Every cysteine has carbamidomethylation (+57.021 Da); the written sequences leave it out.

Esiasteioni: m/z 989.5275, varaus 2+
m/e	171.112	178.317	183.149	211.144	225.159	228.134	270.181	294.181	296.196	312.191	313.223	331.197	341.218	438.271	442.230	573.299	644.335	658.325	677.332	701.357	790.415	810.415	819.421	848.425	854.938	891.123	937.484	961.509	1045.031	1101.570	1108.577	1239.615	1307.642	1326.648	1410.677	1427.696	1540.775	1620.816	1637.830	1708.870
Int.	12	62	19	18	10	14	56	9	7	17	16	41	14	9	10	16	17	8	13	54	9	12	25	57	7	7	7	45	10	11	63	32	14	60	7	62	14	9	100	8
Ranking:
#1 LGVAPLTSMFLFGANQPSK | 0.99
Modified residues: none | Formula: C91H144N22O25S | Monoisotopic mass: 1977.0394 Da | Mass error: +0.5 ppm | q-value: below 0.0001
Explained peaks: b2 = 171.112, internal-PL-CO = 183.149, internal-PL = 211.144, internal-GVA = 228.134, b3 = 270.181, internal-PLT-H2O = 294.181, internal-PLT = 312.191, a4 = 313.223, y3 = 331.197, b4 = 341.218, b5 = 438.271, y4-NH3 = 442.230, y5 = 573.299, y6 = 644.335, internal-PLTSMF = 677.332, y7 = 701.357, y15-H2O^2 = 810.415, y15^2 = 819.421, y8 = 848.425, y16^2 = 854.938, y9 = 961.509, y10 = 1108.577, y11 = 1239.615, y12 = 1326.648, y13-NH3 = 1410.677, y13 = 1427.696, y14 = 1540.775, y15-NH3 = 1620.816, y15 = 1637.830, y16 = 1708.870

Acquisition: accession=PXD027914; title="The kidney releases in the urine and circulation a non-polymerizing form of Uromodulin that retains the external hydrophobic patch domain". The sample: organism: Homo sapiens; method: Orbitrap Fusion Lumos, trypsin digest, EThcD. The digesting enzyme was trypsin. Fragmentation technique: HCD.